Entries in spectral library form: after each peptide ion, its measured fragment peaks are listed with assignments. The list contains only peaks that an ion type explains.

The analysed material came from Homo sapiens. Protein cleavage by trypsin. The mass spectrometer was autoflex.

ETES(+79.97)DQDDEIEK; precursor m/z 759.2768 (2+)
231.10 118 b2
258.14 150 y2-H2O
342.13 161 b3-H2O
389.24 190 y3
530.72 114 y9-H3PO4(2+)
595.24 425 y10-H3PO4(2+)
644.23 160 y10(2+)
645.76 336 y11-H3PO4(2+)
694.75 187 y11(2+)
710.29 900 parent-H3PO4(2+)
710.79 999 parent-H3PO4(2+) 13C
748.33 647 y6
750.27 240 parent-H2O(2+)
750.77 431 parent-NH3(2+)
753.20 105 b6-NH3
876.39 377 y7
991.41 119 y8
Probability correct: 0.99

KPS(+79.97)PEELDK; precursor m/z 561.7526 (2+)
226.15 226 b2
262.14 134 y2
295.18 118 b3-H3PO4
504.26 276 y4
512.77 999 parent-H3PO4(2+)
553.24 319 parent-NH3(2+)
730.36 330 y6
748.30 140 b6
799.38 275 y7-H3PO4
861.38 94 b7
896.44 289 y8-H3PO4
897.37 203 y7
976.39 117 b8
Probability correct: 0.99